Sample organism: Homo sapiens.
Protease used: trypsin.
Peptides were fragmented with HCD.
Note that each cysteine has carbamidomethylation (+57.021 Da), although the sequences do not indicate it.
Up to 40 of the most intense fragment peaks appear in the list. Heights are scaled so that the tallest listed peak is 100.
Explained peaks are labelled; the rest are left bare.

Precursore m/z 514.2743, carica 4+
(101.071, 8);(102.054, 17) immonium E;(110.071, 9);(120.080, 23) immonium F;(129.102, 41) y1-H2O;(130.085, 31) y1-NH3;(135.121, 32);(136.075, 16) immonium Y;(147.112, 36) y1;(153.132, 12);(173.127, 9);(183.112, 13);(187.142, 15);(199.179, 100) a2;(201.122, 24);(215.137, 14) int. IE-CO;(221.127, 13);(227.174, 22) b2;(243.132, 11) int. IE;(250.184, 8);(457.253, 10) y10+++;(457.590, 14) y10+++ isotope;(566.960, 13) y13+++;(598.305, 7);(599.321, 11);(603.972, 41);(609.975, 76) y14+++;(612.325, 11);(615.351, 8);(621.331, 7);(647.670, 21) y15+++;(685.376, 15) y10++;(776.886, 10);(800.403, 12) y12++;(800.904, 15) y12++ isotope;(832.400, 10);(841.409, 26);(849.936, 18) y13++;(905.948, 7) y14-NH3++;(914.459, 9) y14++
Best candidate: LIEVDDERKLRTFYEK
Conf.: highly likely, 90%
Modified residues: none; Elemental formula: C92H148N24O29; Error: -7.9 ppm; Cleavages seen: 6 of 15; Protein: Small ribosomal subunit protein eS6 (RPS6, P62753); Protein positions: 15-30; Species: Homo sapiens